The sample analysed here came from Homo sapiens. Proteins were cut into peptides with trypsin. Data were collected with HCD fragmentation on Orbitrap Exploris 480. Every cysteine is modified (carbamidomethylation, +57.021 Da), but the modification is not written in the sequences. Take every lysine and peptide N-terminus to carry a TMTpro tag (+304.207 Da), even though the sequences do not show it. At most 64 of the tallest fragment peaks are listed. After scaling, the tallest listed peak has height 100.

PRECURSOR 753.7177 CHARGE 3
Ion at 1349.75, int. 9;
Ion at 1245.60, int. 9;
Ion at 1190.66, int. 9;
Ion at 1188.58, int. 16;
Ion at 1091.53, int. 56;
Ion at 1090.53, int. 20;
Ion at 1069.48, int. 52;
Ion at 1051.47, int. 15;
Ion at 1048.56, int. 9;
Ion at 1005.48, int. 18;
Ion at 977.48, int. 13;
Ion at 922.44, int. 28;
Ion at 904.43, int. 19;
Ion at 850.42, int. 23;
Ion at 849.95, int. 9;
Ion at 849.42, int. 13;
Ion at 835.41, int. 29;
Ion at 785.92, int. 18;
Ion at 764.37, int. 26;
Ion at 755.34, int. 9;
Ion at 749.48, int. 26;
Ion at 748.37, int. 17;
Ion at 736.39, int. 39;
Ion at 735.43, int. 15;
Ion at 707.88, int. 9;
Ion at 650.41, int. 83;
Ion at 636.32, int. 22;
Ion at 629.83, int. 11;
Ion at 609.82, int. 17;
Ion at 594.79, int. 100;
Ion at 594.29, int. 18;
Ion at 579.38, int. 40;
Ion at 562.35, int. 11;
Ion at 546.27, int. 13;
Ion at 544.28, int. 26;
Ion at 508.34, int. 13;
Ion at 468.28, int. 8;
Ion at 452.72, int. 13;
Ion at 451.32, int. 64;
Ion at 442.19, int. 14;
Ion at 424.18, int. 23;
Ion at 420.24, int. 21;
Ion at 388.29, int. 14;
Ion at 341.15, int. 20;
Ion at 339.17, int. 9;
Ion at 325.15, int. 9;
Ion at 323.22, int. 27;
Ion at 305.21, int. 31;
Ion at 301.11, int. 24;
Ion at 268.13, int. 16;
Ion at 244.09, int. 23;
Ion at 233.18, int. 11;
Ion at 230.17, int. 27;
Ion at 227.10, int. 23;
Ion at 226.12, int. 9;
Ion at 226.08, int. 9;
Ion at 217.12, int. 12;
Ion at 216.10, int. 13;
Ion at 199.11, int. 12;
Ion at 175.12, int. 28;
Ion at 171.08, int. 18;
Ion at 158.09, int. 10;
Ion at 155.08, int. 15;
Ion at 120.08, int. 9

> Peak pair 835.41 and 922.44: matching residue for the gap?
The residue matching the gap of 87.03 is serine (S), residue mass 87.03.

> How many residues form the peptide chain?
A total of 15 residues.

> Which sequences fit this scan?
N[+0.9840]TDQASM[+15.9949]PENTVAQK, 99%

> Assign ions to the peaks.
305.21 [whole tag], 341.15 [int(PEN)], 420.24 [b1+], 442.19 [int(PENT)], 451.32 [y1+], 562.35 [y2-NH3+], 579.38 [y2+], 636.32 [b3+], 650.41 [y3+], 749.48 [y4+], 764.37 [b4+], 835.41 [b5+], 904.43 [b6-H2O+], 922.44 [b6+], 1005.48 [b7-CH4SO+], 1051.47 [b7-H2O+], 1069.48 [b7+], 1190.66 [y8+]

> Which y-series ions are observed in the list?
y1, y2, y3, y4 and y8.

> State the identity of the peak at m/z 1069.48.
Assignment for m/z 1069.48: b7+, i.e. the first 7 residues (NTDQASM), charge 1+.

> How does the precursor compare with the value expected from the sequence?
The m/z should be 753.7188 in theory, so the error is -1.5 ppm.